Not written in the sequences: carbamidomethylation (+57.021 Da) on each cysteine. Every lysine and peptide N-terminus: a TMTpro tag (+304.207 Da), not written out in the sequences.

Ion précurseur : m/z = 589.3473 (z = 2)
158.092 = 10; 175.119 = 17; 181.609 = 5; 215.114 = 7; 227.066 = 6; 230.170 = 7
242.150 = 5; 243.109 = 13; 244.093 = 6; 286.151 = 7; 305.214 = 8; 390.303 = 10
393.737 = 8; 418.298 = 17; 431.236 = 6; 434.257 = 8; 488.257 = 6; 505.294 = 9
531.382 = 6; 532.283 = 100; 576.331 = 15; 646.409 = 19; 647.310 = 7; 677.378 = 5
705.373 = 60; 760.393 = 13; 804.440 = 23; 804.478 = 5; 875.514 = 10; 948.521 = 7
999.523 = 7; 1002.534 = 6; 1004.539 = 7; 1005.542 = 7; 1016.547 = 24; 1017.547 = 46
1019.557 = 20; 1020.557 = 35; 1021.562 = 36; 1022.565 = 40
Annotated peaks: 175.12: y1 +R, 431.24: y5, 532.28: y6 +T, 647.31: y7 +D, 760.39: y8 +L, 418.30: b1 +I, 531.38: b2 +L, 646.41: b3 +D, 804.48: b5 +TG, 875.51: b6 +A, 158.09: y1-NH3, 215.11: y2-NH3, 286.15: y3-NH3, 390.30: a1, 305.21: whole tag
Interpretation: ILDTGAAGR, confident
Mods: only the fixed ones | Chemical formula: C44[13C]7H89N13[15N]2O16 | Explained intensity: 37% | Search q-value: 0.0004 | From protein: Protein disulfide-isomerase A6 (PDIA6, Q15084) | Position in protein: 305-313 | Taxon: Homo sapiens | Precursor neutral mass: 1176.680 Da | Cleavage: one end was not made by the enzyme | Order taken from the database: A7-G8

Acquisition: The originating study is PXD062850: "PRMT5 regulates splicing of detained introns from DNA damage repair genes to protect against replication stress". Species: Homo sapiens. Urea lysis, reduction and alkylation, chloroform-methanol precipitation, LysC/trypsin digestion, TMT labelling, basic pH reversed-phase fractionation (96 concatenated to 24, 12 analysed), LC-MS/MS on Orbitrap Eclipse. Recorded for this sample: material: Merkel cell carcinoma cells. Peptides were generated by digestion with trypsin. Peptides were fragmented with HCD and the spectra were recorded on Orbitrap Eclipse.